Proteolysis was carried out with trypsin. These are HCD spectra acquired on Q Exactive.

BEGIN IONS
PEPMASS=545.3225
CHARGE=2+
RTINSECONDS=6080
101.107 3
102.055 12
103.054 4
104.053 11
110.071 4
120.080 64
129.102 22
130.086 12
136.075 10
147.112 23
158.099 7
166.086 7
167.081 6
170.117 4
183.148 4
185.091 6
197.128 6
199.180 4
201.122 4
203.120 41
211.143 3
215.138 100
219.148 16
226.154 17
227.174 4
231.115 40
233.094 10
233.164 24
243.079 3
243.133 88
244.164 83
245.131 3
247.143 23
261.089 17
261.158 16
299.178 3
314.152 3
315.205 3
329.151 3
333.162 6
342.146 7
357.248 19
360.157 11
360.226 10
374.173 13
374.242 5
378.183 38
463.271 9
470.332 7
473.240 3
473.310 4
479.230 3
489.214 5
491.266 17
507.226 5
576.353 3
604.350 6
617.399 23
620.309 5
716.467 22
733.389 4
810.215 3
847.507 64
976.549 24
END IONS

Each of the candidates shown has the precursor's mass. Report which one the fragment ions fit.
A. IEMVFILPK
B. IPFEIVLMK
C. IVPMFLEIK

IEMVFILPK, candidate A.

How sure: secure
Annotated peaks: a2 (215.14), b2 (243.13), y2 (244.16), F immonium (120.08), y7 (847.51), internal MV-CO (203.12), internal MV (231.12), internal MVF (378.18), internal FI-CO (233.16), y8 (976.55), y1 (147.11), y5 (617.40), internal VF (247.14), y1-H2O (129.10), y6 (716.47), y3 (357.25), internal MVFI (491.27), y2-H2O (226.15), internal EM (261.09), internal FI (261.16), internal VF-CO (219.15), b3 (374.17), E immonium (102.06), y1-NH3 (130.09), M immonium (104.05), internal EMV (360.16), internal VFI (360.23), internal EM-CO (233.09), internal EMV-H2O (342.15), y4 (470.33), internal FIL (374.24), internal EMVF (507.23), b5 (620.31), internal LP-CO (183.15), internal VFIL (473.31), b6 (733.39), internal IL (227.17), internal IL-CO (199.18), internal EM-H2O (243.08), K immonium (101.11), internal LP (211.14), b4 (473.24)